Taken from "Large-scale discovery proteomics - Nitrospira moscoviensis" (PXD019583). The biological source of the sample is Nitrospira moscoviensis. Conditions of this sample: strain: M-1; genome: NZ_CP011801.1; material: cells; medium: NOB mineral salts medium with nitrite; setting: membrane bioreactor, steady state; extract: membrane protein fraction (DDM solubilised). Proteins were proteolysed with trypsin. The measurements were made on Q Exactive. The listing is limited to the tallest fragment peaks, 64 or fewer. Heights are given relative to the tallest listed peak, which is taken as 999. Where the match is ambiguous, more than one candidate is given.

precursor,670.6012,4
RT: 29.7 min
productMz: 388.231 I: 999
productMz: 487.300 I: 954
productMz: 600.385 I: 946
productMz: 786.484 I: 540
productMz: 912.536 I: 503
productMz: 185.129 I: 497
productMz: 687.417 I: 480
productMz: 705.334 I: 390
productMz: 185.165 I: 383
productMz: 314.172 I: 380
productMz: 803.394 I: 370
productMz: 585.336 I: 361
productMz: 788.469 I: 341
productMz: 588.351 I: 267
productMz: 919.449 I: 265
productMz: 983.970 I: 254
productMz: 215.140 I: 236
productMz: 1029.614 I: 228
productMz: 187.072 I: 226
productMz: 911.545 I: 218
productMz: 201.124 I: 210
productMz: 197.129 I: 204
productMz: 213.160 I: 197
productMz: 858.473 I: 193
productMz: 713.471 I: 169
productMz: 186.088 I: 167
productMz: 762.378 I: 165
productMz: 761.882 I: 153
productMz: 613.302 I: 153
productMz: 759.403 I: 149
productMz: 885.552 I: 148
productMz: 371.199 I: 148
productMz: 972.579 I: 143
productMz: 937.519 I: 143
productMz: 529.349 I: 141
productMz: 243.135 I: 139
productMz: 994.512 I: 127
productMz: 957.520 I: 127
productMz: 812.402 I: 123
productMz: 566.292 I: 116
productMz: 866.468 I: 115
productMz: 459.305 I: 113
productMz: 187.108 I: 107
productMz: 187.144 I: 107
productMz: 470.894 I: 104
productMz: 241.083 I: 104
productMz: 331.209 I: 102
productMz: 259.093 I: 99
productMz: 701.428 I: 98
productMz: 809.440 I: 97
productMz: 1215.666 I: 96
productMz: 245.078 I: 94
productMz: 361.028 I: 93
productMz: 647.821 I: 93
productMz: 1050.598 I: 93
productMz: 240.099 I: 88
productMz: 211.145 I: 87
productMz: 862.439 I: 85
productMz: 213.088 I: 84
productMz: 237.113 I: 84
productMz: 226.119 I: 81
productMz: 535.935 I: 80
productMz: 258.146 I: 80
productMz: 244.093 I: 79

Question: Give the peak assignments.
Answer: 331.209 [y3], 388.231 [y4], 487.300 [y5], 600.385 [y6], 713.471 [y7], 585.336 [b5], 994.512 [b9], 566.292 [b10 2+], 647.821 [b11 2+], 705.334 [b12 2+], 761.882 [b13 2+], 812.402 [b14 2+], 919.449 [b16 2+], 613.302 [b16 3+], 983.970 [b17 2+], 803.394 [b14-H2O 2+], 185.165 [int(LV-CO)], 186.088 [int(GQ)], 187.144 [int(LT-CO)], 197.129 [int(LT-H2O)], 201.124 [int(TV)], 213.160 [int(LV)], 215.140 [int(LT)], 243.135 [int(EI)], 245.078 [int(DE)], 762.378 [b13 2+ isotope]

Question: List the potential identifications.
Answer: RLTVDSHGQHYDLTVDEILVGVGR
Chance of being right: 99%

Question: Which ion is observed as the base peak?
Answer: Assignment for m/z 388.231: y4, i.e. the last 4 residues (GVGR), charge 1+.

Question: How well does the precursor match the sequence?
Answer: Expected m/z 670.6017; deviation -0.7 ppm.

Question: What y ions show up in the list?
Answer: y3, y4, y5, y6 and y7.

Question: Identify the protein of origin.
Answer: Putative Mercuric reductase (NITMOv2_1011, A0A0K2G917), residues 281 to 304.